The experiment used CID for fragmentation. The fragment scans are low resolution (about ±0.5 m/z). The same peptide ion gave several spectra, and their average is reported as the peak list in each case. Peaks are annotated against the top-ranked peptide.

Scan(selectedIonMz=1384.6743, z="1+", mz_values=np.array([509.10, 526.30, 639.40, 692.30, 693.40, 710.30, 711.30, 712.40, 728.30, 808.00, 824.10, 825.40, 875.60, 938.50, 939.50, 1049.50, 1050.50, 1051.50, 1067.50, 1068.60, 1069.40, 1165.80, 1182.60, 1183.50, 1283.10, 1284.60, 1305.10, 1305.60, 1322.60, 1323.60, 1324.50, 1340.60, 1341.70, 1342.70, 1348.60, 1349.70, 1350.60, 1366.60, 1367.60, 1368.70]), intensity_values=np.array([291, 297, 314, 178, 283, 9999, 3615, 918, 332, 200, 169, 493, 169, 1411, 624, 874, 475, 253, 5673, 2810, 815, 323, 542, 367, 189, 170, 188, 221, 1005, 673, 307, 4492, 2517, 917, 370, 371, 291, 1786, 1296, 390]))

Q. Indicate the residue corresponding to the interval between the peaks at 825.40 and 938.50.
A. Delta = 113.10; match: leucine or isoleucine (L/I) (residue mass 113.08).

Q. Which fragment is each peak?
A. 710.30 -> y6, 825.40 -> y7 +D, 938.50 -> y8 +L, 1067.50 -> y9 +E, 1049.50 -> y9-H2O, 728.30 -> b7-H2O, 1366.60 -> p-H2O, 711.30 -> y6 M+1, 939.50 -> y8 M+1, 1050.50 -> y9-H2O M+1, 1068.60 -> y9 M+1

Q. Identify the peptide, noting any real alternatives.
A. TTDELDAIFFGR, firm

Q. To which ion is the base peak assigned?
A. At m/z 710.30 the ion is y6, which denotes the last 6 residues (AIFFGR), charge 1+.

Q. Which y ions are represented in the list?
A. y6, y7, y8 and y9.

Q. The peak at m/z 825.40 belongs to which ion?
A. Ion y7 is the peak at m/z 825.40: the last 7 residues (DAIFFGR), charge 1+.